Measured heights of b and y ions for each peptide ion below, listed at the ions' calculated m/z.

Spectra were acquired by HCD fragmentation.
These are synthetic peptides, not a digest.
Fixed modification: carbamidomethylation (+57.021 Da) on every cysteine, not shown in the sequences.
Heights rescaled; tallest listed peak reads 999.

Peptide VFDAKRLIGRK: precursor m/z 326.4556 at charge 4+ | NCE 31
147.113|60 (y1+)
247.144|20 (b2+)
314.550|160 (y8+++)
352.893|70 (y9+++)
360.235|80 (y3+)
371.756|210 (y6++)
401.916|130 (y10+++)
435.803|220 (y7++)
471.322|699 (y8++)
473.319|50 (y4+)
528.835|999 (y9++)
586.404|50 (y5+)

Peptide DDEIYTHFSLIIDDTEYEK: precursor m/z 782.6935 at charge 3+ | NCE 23
147.113|80 (y1+)
231.061|120 (b2+)
360.104|240 (b3+)
439.219|80 (y3+)
473.188|80 (b4+)
506.727|280 (y8++)
554.733|80 (b9++)
563.269|120 (y9++)
611.275|160 (b10++)
667.817|240 (b11++)
669.309|120 (y5+)
724.359|120 (b12++)
784.336|240 (y6+)
805.391|40 (y13++)
899.363|999 (y7+)
937.446|360 (y15++)
993.988|160 (y16++)
1012.447|959 (y8+)
1058.510|120 (y17++)
1108.458|200 (b9+)
1125.531|160 (y9+)
1221.542|599 (b10+)
1334.626|320 (b11+)

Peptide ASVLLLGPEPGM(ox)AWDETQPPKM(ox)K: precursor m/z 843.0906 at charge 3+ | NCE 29
159.076|10 (b2+)
258.145|220 (b3+)
294.148|80 (y2+)
308.678|10 (y5++)
371.229|460 (b4+)
484.313|320 (b5+)
519.296|80 (y4+)
597.397|70 (b6+)
616.349|869 (y5+)
654.419|50 (b7+)
744.407|20 (y6+)
747.342|20 (y12++)
775.853|20 (y13++)
824.379|999 (y14++)
845.455|60 (y7+)
888.900|30 (y15++)
937.427|509 (y16++)
965.937|929 (y17++)
974.498|100 (y8+)
1022.479|410 (y18++)
1079.021|120 (y19++)
1089.525|90 (y9+)
1135.563|30 (y20++)
1275.604|90 (y10+)
1346.641|60 (y11+)
1550.698|20 (y13+)
1647.750|70 (y14+)

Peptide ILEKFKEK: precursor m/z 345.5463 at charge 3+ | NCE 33
147.113|673 (y1+)
227.175|32 (b2+)
276.163|579 (y4++)
340.211|116 (y5++)
404.250|610 (y3+)
404.732|105 (y6++)
461.274|158 (y7++)
551.319|999 (y4+)
679.414|589 (y5+)
808.456|294 (y6+)

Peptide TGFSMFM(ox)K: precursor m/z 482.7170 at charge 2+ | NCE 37
147.113|307 (y1+)
159.076|922 (b2+)
294.148|999 (y2+)
306.145|108 (b3+)
393.177|31 (b4+)
403.682|31 (y6++)
441.217|799 (y3+)
572.257|400 (y4+)
659.289|953 (y5+)
806.358|138 (y6+)
863.379|184 (y7+)

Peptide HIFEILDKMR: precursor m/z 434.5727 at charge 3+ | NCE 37
175.119|689 (y1+)
217.631|20 (y3++)
251.150|869 (b2+)
275.144|30 (y4++)
306.159|330 (y2+)
331.686|60 (y5++)
388.228|40 (y6++)
398.219|310 (b3+)
434.254|999 (y3+)
526.284|20 (y8++)
527.261|779 (b4+)
549.281|939 (y4+)
640.345|130 (b5+)
662.365|549 (y5+)
775.449|160 (y6+)
904.492|150 (y7+)
1051.560|40 (y8+)

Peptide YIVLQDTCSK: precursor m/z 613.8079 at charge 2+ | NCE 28
147.113|10 (y1+)
234.145|30 (y2+)
277.155|799 (b2+)
369.658|20 (y6++)
376.223|290 (b3+)
394.175|50 (y3+)
426.200|40 (y7++)
475.734|60 (y8++)
489.307|30 (b4+)
495.223|90 (y4+)
532.276|20 (y9++)
610.250|200 (y5+)
738.309|400 (y6+)
851.393|639 (y7+)
950.461|999 (y8+)
1063.545|40 (y9+)